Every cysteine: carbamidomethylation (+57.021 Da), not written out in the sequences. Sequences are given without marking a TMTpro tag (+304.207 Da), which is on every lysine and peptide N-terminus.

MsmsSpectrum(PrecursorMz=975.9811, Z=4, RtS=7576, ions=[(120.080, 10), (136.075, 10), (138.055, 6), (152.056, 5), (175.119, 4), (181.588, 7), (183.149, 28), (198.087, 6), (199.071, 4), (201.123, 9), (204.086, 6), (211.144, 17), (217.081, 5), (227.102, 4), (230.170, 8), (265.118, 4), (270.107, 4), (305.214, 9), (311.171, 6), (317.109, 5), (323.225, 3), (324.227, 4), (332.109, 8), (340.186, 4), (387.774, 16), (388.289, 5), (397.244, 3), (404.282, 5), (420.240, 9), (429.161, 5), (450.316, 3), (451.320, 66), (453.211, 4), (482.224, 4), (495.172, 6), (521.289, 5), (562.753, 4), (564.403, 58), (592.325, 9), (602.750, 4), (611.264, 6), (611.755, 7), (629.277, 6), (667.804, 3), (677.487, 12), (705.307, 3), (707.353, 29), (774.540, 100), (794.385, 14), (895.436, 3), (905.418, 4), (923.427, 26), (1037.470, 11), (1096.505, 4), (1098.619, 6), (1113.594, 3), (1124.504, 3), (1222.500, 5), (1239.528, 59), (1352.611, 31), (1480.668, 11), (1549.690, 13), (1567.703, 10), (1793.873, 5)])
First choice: DTADSENSDIQSLLSLTS(ph)EEYTDDIPLLK (unlikely, 25%) or DTADSENSDIQSLLS(ph)LTSEEYTDDIPLLK (unlikely, 25%) or DTADSENSDIQSLLSLTSEEYT(ph)DDIPLLK (unlikely, 20%) or DTADSENSDIQSLLSLT(ph)SEEYTDDIPLLK (unlikely, 15%)
Measured neutral mass: 3899.895 Da
Peak assignments (best match): 136.075 [imm. Y], 183.149 [internal IP-CO], 199.071 [internal SE-H2O], 201.123 [internal SL], 211.144 [internal IP], 217.081 [internal SE], 265.118 [internal YT], 305.214 [intact tag], 317.109 [internal NSD], 324.227 [internal IPL], 332.109 [internal DSE], 387.774 [y4^2+], 420.240 [b1], 451.320 [y1], 495.172 [internal YTDD], 521.289 [b2], 564.403 [y2], 592.325 [b3], 677.487 [y3], 707.353 [b4], 774.540 [y4], 794.385 [b5], 895.436 [a6], 905.418 [b6-H2O], 923.427 [b6], 1037.470 [b7], 1096.505 [a8], 1124.504 [b8], 1222.500 [b9-NH3], 1239.528 [b9], 1352.611 [b10], 1480.668 [b11], 1549.690 [b12-H2O], 1567.703 [b12], 1793.873 [b14]

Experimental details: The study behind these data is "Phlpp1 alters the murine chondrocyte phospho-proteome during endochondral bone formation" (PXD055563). Origin (species): Mus musculus. Cleavage enzyme: trypsin. For these measurements the instrument was Orbitrap Fusion Lumos.